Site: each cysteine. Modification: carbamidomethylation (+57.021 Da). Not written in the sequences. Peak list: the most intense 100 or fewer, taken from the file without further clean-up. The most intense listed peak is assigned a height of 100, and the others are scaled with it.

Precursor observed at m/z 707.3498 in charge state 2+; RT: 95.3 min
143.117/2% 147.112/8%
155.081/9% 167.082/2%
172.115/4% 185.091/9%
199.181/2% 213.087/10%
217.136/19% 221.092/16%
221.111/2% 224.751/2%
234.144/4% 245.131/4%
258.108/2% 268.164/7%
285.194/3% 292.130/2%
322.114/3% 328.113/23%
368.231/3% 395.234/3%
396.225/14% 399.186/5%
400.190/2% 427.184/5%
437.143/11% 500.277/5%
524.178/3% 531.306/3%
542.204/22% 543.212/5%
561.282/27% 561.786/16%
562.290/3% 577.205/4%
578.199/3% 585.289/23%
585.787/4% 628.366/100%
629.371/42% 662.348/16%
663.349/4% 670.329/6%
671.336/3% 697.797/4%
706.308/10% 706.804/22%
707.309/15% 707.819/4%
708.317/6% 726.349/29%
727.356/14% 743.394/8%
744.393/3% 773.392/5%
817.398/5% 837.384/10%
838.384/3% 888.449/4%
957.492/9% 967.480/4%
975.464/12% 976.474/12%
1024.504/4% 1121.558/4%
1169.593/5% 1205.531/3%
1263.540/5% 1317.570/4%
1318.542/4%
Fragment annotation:
  147.112 y1 +K
  234.144 y2 +S
  531.306 y5 +PSI
  628.366 y6 +P
  743.394 y7 +D
  957.492 y9 +DV
  585.289 y11++ +PD
  245.131 b2 +ML
  217.136 a2
  328.113 internal-PDD
  427.184 internal-PDDV
  542.204 internal-PDDVD
  543.212 internal-PDDVD 13C
  585.787 y11++ 13C
  629.371 y6 13C
  744.393 y7 13C
Assignment: MLPDDVDPPSISK
P(correct): 99%
PTMs: none; Molecular formula: C61H100N14O22S; Theoretical neutral mass: 1412.6857 Da; Precursor mass error: -0.5 ppm; Explained intensity: 42%; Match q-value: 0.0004; From protein: Acriflavin resistance protein (B9G79_13595, A0A1Z3NAQ4); Organism: Bdellovibrio bacteriovorus; Order not shown by the fragments: M1-L2, P3-D4, D5-V6, P9-I11

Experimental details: Recorded for this sample: organism: Bdellovibrio bacteriovorus; material: cells; extract: whole cell extract; method: Q Exactive, HCD, 120 min gradient. Protease for the digest: trypsin. Fragmentation technique: HCD.